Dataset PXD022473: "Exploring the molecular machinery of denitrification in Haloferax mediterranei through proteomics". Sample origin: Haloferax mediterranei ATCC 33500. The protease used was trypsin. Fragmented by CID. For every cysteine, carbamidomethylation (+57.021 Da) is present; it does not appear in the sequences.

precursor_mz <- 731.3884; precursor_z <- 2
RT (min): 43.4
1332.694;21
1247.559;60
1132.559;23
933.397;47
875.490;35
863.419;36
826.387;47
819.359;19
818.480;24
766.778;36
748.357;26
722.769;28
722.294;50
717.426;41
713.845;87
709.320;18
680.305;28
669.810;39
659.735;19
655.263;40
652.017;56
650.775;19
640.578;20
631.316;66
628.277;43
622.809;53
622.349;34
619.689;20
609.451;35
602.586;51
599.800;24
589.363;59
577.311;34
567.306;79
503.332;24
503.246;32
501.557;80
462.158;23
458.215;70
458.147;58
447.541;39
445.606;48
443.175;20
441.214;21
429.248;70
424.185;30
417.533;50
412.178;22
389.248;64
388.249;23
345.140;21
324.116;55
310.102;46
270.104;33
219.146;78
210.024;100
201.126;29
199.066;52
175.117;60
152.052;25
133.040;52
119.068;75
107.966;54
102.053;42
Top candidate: LSEQEGTQSLTLR (confidence 90%)
PTMs: none
Elemental formula: C60H104N18O24
Theoretical neutral mass: 1460.7471 Da
Mass error: +10.4 ppm
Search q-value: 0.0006
From protein: Sulfite exporter TauE/SafE family protein (HFX_0940, I3R349)
Protein's organism: Haloferax mediterranei
Assigned peaks: 175.117 [y1] | 201.126 [b2] | 389.248 [y3] | 429.248 [y8-H2O 2+] | 458.215 [b4] | 589.363 [y5] | 622.809 [y11-NH3 2+] | 631.316 [y11 2+] | 717.426 [y6] | 818.480 [y7] | 875.490 [y8]